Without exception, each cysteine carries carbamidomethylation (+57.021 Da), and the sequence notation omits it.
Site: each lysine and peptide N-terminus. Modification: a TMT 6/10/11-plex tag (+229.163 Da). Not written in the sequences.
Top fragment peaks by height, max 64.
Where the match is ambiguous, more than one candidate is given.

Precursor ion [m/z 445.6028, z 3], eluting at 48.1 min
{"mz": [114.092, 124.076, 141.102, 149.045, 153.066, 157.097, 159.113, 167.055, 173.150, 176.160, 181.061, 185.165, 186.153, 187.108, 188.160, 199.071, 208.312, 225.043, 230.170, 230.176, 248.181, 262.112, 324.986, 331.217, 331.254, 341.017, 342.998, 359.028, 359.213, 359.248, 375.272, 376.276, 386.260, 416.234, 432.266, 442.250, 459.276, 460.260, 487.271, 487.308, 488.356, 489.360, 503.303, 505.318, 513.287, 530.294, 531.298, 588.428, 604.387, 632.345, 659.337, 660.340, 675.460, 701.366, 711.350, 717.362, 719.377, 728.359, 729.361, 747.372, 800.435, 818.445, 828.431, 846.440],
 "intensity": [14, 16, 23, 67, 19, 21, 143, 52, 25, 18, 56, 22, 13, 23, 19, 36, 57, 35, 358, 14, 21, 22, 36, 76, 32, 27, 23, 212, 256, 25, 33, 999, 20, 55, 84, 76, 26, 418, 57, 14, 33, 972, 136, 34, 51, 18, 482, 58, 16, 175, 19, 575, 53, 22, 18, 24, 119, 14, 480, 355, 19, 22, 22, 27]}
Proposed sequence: ETAESVLK, almost certain, 99%
Molecular formula: C53[13C]8H105N11[15N]2O19
Calculated mass: 1333.7859 Da
Precursor mass error: +0.5 ppm
Matched intensity: 82%
Backbone bonds with an ion: 7 of 7
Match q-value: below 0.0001
Protein match: Heat shock 70 kDa protein 4 (HSPA4, P34932)
Neutral mass: 1333.787 Da
Peak labels: 376.276 [y1]; 489.360 [y2]; 588.428 [y3]; 675.460 [y4]; 359.213 [b1]; 460.260 [b2]; 531.298 [b3]; 660.340 [b4]; 747.372 [b5]; 846.440 [b6]; 359.248 [y1-NH3]; 442.250 [b2-H2O]; 513.287 [b3-H2O]; 729.361 [b5-H2O]; 828.431 [b6-H2O]; 331.217 [a1]; 432.266 [a2]; 503.303 [a3]; 632.345 [a4]; 719.377 [a5]; 818.445 [a6]; 159.113 [internal SV-CO]; 187.108 [internal SV]; 230.170 [intact tag]

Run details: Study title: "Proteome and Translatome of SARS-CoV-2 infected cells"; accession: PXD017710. Organism of origin: Homo sapiens. Sample conditions: run type: fraction series; material: cells; fraction: 2. Protein cleavage by trypsin. Which instrument and fragmentation? Q Exactive HF and HCD.